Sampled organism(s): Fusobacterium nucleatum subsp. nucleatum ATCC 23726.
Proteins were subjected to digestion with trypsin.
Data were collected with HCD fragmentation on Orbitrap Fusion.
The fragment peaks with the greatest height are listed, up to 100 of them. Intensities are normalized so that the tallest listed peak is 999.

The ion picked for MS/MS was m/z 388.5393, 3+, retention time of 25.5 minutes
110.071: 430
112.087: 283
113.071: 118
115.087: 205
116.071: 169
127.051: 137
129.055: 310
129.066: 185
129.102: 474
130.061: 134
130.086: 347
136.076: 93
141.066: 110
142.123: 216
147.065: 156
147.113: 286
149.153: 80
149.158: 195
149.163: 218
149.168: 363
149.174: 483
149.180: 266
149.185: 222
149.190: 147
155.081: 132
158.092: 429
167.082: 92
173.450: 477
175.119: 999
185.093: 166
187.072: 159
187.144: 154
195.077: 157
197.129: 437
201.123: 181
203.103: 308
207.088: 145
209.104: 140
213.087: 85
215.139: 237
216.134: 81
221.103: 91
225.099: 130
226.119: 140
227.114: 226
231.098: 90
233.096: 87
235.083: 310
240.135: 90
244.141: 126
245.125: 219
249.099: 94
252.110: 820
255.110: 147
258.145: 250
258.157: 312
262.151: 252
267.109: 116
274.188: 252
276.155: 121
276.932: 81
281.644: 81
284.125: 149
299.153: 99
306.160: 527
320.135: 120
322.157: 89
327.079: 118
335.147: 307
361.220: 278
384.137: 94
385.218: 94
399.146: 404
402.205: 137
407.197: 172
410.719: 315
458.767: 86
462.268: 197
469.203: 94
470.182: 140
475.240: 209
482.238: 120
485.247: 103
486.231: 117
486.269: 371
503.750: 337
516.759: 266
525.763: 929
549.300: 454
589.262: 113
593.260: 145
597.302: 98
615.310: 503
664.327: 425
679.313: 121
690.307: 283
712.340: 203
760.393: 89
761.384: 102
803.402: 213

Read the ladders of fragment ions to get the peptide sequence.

With a charge of 3+, the precursor at m/z 388.5393 amounts to 1162.596 Da as a neutral molecule.

For the y series, read from the C-terminus and start from water plus a proton (19.018):
y1 175.119: +156.101 = R
y2 262.151: +87.032 = S
y3 361.220: +99.069 = V
y4 462.268: +101.048 = T
y5 549.300: +87.032 = S
y6 664.327: +115.027 = D
MH+ - last y ion: 499.28 = an open gap

With a proton (1.007) as the starting point, the b ladder from the N-terminus reads:
b2 215.139: +214.132 = possibly L/I + T (order not shown)
b ion 615.310: +400.171 = an open gap

Across the two ladders, b 215.139 to the complement of y 664.327: 285.14 = possibly E + R, or V + W (order not shown)

Putting the steps together: {214.132}{285.14}DSTVSR. This is not a full sequence.

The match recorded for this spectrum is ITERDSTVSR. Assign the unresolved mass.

The gap of 214.132 is IT, calculated 214.132.
The gap of 285.14 is ER, calculated 285.144.
Its calculated mass is 1162.594 Da, and the precursor gives 1162.596.

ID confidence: 0.99
Fragment matches: 112.087: imm(R-NH3) | 158.092: y1-NH3 | 175.119: y1 | 187.144: a2 | 197.129: b2-H2O | 215.139: b2 | 244.141: y2-H2O | 245.125: y2-NH3 | 262.151: y2 | 299.153: b5-H2O^2 | 361.220: y3 | 410.719: y7^2 | 462.268: y4 | 475.240: y8^2 | 516.759: y9-H2O^2 | 525.763: y9^2 | 549.300: y5 | 597.302: b5-H2O | 615.310: b5 | 664.327: y6